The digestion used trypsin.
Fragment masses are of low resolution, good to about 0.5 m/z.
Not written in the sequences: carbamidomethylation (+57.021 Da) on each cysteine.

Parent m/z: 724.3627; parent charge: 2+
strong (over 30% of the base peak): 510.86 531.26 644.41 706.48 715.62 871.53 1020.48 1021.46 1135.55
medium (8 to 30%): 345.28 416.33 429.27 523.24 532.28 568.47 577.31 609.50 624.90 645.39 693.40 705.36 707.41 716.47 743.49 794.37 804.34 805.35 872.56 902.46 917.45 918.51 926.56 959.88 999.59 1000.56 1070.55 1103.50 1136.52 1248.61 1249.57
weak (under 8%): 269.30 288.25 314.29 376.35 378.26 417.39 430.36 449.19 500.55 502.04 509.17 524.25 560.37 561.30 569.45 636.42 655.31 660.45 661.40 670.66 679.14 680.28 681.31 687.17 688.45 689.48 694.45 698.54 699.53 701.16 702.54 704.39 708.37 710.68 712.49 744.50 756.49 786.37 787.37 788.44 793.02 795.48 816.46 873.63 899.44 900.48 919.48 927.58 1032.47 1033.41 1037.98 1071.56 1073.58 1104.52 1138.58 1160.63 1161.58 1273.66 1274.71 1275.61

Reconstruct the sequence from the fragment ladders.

Neutral precursor mass: 1446.711 Da, from m/z 724.3627 at charge 2+.

y ladder (C-terminus first), start = water + proton (19.018):
y2 288.25: +269.23 = a gap, perhaps L/I + R
y3 345.28: +57.03 = G
y4 416.33: +71.05 = A
y5 531.26: +114.93 = D
y6 644.41: +113.15 = L/I
y7 743.49: +99.08 = V
y8 871.53: +128.04 = K/Q
y9 999.59: +128.06 = K/Q
y10 1070.55: +70.96 = A
Last y ion to whole peptide (MH+): 377.17 = a gap, not read here

Reading the b ions from the N-terminus, with a proton (1.007) as the start:
b? 378.26: +377.25 = a gap, not read here
b? 449.19: +70.93 = A
b? 577.31: +128.12 = K/Q
b? 705.36: +128.05 = K/Q
b? 804.34: +98.98 = V
b? 917.45: +113.11 = L/I
b? 1032.47: +115.02 = D
b? 1103.50: +71.03 = A
b? 1160.63: +57.13 = G
b? 1273.66: +113.03 = L/I
Remainder from the last b ion to MH+ minus water: 156.05 = R

Result: [gap 377.25]A(K/Q)(K/Q)VLDAGLR, incomplete where a mass is shown. Leu and Ile weigh the same, so both are written L.

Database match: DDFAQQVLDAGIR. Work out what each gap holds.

DDF weighs 377.122, for the gap of 377.25.
The whole peptide comes to 1446.710 Da, against 1446.711 measured.

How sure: 99%
Interpreted peaks: y2+ +IR (288.25) | y3+ +G (345.28) | y4+ +A (416.33) | y5+ +D (531.26) | y6+ +L (644.41) | y7+ +V (743.49) | y8+ +Q (871.53) | y9+ +Q (999.59) | y10+ +A (1070.55) | y11++ +F (609.50) | b3+ +DDF (378.26) | b4+ +A (449.19) | b5+ +Q (577.31) | b6+ +Q (705.36) | b7+ +V (804.34) | b8+ +L (917.45) | b9+ +D (1032.47) | b10+ +A (1103.50) | b11+ +G (1160.63) | b12+ +I (1273.66) | b5-NH3+ (560.37) | b7-H2O+ (786.37) | b7-NH3+ (787.37) | b8-H2O+ (899.44) | precursor-H2O++ (715.62) | y5+ 13C (532.28) | y6+ 13C (645.39) | y7+ 13C (744.50) | b7-NH3+ 13C (788.44) | b7+ 13C (805.35) | y8+ 13C (872.56) | b8+ 13C (918.51) | y9+ 13C (1000.56) | b9+ 13C (1033.41) | y10+ 13C (1071.56) | b10+ 13C (1104.52) | b11+ 13C (1161.58)